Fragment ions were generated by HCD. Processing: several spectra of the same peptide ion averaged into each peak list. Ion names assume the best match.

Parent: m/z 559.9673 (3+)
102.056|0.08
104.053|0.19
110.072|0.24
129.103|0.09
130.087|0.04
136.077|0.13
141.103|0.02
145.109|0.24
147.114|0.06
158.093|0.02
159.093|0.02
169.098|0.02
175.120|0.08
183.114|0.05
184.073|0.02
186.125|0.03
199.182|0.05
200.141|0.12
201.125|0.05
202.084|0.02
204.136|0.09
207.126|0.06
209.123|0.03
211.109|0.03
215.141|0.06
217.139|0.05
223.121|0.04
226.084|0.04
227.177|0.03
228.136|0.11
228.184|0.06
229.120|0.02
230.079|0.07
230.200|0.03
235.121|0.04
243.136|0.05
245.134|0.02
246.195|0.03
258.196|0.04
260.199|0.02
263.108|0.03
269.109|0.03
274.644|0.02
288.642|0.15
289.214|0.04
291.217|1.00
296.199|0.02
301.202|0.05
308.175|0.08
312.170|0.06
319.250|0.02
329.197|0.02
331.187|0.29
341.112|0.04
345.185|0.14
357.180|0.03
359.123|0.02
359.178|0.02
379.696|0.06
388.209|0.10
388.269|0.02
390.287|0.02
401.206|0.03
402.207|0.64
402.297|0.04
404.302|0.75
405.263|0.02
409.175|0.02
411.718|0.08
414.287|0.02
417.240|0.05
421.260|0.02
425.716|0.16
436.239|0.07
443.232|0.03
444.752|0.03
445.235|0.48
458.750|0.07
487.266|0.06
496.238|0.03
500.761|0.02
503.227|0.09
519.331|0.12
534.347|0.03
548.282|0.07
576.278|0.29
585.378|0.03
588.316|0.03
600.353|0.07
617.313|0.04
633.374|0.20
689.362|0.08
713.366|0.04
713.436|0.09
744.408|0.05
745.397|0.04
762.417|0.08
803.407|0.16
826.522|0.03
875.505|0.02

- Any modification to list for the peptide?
  Yes, the peptide carries an iTRAQ 4-plex tag on the N-terminus and an iTRAQ 4-plex tag on K11.

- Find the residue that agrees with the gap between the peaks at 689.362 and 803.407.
  Here the gap is 114.045, a match for asparagine (N) with its residue mass of 114.043.

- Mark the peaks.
  imm(E) 102.056
imm(M) 104.053
imm(H) 110.072
imm(Y) 136.077
cleaved tag 145.109
IN-CO internal 200.141
DI-CO internal 201.125
ND-CO internal 202.084
LE-CO internal 215.141
MI-CO internal 217.139
b2++ 223.121
IN internal 228.136
DI internal 229.120
ND internal 230.079
LE internal 243.136
MI internal 245.134
HM internal 269.109
b3++ 288.642
y1 291.217
b1 308.175
END-H2O internal 341.112
b4++ 345.185
NLE internal 357.180
END internal 359.123
MIN internal 359.178
b5++ 402.207
y2 404.302
a2 417.240
b2 445.235
b6++ 458.750
HMIN internal 496.238
y3 519.331
a3 548.282
b3 576.278
y4 633.374
b4 689.362
y5-H2O 744.408
y5-NH3 745.397
y5 762.417
b5 803.407
y6 875.505

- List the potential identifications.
  (+144.10)-YHMINLENDIK(+144.10), probability 99%

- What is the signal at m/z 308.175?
  The annotation at m/z 308.175 is b1, which stands for the first residue (Y), charge 1+.

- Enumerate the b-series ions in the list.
  b1, b2, b3, b4, b5 and b6.

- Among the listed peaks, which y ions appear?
  y1, y2, y3, y4, y5 and y6.